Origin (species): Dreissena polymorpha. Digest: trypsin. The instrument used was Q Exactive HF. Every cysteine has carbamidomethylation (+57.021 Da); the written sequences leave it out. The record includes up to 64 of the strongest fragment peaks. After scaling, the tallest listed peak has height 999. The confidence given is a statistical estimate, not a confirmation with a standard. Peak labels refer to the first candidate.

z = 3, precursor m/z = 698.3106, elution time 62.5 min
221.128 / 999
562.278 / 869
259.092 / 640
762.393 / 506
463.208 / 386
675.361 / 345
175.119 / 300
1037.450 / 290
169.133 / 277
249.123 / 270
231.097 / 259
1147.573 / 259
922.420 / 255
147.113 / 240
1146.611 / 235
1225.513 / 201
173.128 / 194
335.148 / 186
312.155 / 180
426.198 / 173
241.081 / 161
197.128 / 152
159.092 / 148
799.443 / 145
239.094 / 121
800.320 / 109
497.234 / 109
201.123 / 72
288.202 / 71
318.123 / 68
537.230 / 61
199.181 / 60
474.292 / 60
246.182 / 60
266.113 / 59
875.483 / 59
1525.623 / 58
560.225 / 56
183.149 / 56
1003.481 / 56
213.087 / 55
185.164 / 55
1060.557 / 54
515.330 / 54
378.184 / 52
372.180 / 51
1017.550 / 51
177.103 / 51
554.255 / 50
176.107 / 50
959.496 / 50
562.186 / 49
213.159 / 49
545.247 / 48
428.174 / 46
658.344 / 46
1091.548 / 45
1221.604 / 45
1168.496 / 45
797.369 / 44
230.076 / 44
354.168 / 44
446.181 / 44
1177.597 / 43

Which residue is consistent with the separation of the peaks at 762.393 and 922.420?
Gap: 160.027 | Match: cysteine (C) with carbamidomethylation | Residue mass: 160.031

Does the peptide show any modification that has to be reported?
None.

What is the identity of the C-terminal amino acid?
Arginine (R).

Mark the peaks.
y1 175.119
y2 335.148
y3 463.208
y4 562.278
y5 675.361
y6 762.393
y7 922.420
y8 1037.450
y9 1168.496
y10 1225.513
y13 1525.623
b2 259.092
b3 372.180
b7 797.369
y2-NH3 318.123
y3-NH3 446.181
y4-NH3 545.247
b2-H2O 241.081
b3-H2O 354.168
a2 231.097
int PV-CO 169.133
int SI-CO 173.128
int IV-CO 185.164
int PV 197.128
int SI 201.123
int IV 213.159
int DN 230.076
int PVD 312.155
int PVDN 426.198
int PVDNA 497.234
int PVDNAG 554.255

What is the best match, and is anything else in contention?
EEIPVDNAGMDCSIVQCR
Confidence in the match: confident, 99%